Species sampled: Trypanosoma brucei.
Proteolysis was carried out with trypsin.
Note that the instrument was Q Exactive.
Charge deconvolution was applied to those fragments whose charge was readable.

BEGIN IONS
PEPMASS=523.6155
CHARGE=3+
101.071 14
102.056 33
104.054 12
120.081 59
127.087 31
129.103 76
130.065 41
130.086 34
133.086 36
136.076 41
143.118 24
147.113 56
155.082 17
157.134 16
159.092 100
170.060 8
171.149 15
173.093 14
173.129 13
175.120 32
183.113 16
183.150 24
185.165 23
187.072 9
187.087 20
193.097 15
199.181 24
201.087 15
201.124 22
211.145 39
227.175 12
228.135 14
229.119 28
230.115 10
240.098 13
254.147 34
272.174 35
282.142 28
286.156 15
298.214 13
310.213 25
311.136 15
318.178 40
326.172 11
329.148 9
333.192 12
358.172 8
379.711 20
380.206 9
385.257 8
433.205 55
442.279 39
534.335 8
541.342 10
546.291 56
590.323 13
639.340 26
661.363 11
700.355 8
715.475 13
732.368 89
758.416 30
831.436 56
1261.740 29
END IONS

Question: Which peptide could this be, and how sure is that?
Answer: EAVEPLVVWLDGNK, probability 0.99

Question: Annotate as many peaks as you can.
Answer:
- a1, 102.056
- y1-H2O, 129.103
- y1-NH3, 130.086
- y1, 147.113
- immonium W, 159.092
- a2, 173.093
- b2, 201.087
- b3-H2O, 282.142
- int. PLV, 310.213
- y3, 318.178
- int. VEP, 326.172
- y6-NH3(2+), 358.172
- y4, 433.205
- y5, 546.291
- b6, 639.340
- y6, 732.368
- y7, 831.436